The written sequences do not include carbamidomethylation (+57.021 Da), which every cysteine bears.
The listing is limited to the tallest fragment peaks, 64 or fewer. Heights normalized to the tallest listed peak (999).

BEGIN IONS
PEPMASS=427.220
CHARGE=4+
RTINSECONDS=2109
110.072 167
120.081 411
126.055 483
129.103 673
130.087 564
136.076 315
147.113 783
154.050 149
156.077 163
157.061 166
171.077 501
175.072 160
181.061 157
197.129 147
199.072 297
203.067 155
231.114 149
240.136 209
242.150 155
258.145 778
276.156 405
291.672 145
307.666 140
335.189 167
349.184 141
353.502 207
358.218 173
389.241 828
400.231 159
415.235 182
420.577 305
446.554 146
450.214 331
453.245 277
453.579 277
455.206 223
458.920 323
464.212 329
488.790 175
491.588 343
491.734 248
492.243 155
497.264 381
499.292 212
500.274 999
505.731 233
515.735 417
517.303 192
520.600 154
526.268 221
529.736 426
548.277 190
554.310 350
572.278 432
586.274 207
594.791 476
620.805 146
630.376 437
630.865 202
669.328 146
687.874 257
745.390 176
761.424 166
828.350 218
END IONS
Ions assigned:
147.113: y1
276.156: y2
389.241: y3
517.303: y4
761.424: y6
420.577: y10^3
594.791: b10^2
129.103: y1-18
130.087: y1-17
258.145: y2-18
499.292: y4-18
500.274: y4-17
199.072: b2-18
828.350: b7-17
464.212: b8-17^2
529.736: b9-17^2
586.274: b10-17^2
175.072: internal SD-28
203.067: internal SD
242.150: internal LQ
400.231: internal DRK
Peptide candidates:
- ESDNDRKVMLQLEK via the M+1 peak (tentative)
- ESDN(+0.98)DRKVMLQLEK (speculative)
Protein match: Inositol polyphosphate-5-phosphatase A (INPP5A, Q14642); Protein positions: 270-283; Species: Homo sapiens

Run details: Taxonomy: Homo sapiens. The digest was prepared with trypsin. Dissociation method: HCD.